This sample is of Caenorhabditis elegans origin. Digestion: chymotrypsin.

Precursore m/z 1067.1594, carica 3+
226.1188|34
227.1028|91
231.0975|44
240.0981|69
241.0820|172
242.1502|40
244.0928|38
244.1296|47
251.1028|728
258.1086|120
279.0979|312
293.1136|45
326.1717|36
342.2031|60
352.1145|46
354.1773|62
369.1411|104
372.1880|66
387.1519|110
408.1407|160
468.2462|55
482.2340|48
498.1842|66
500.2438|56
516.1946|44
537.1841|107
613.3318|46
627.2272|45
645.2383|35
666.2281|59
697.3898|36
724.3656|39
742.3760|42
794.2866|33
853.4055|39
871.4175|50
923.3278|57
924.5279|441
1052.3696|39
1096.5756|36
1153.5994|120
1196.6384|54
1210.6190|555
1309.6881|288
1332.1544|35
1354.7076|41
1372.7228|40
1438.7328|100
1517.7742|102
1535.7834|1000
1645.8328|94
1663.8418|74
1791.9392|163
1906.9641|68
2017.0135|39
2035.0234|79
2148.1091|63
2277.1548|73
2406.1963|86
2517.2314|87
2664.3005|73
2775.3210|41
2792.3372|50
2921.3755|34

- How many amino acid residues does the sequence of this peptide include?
  Peptide length = 28 residues.

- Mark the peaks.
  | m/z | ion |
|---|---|
| 226.12 | QP internal |
| 227.10 | PE internal |
| 240.10 | EQ-H2O internal |
| 242.15 | IQ internal |
| 244.09 | QD internal |
| 244.13 | DK internal |
| 251.10 | a2 |
| 258.11 | EQ internal |
| 279.10 | b2 |
| 293.11 | YE internal |
| 326.17 | PEV internal |
| 369.14 | EEQ-H2O internal |
| 372.19 | QDK internal |
| 387.15 | EEQ internal |
| 408.14 | b3 |
| 468.25 | y4 |
| 500.24 | QDKQ internal |
| 516.19 | EEEQ internal |
| 537.18 | b4 |
| 666.23 | b5 |
| 697.39 | y6 |
| 794.29 | b6 |
| 923.33 | b7 |
| 924.53 | y8 |
| 1052.37 | b8 |
| 1096.58 | y10 |
| 1153.60 | y11 |
| 1210.62 | y12 |
| 1309.69 | y13 |
| 1332.15 | y24^2 |
| 1438.73 | y14 |
| 1517.77 | y15-H2O |
| 1535.78 | y15 |
| 1645.83 | y16-H2O |
| 1663.84 | y16 |
| 1791.94 | y17 |
| 1906.96 | y18 |
| 2017.01 | y19-H2O |
| 2035.02 | y19 |
| 2148.11 | y20 |
| 2277.15 | y21 |
| 2406.20 | y22 |
| 2517.23 | y23-NH3 |
| 2775.32 | y25-NH3 |
| 2792.34 | y25 |
| 2921.38 | y26 |

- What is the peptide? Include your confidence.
  DYEEEQEEIQDKQPEVGGGDARKTKGTY (99%)

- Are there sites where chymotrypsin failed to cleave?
  No cut occurred after Y2, so the count is 1.

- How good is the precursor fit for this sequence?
  Calc. m/z 1067.1602, error -0.8 ppm.

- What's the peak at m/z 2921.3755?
  The m/z 2921.3755 peak is y26, meaning the last 26 residues (EEEQEEIQDKQPEVGGGDARKTKGTY), charge 1+.

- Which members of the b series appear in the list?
  b2, b3, b4, b5, b6, b7 and b8.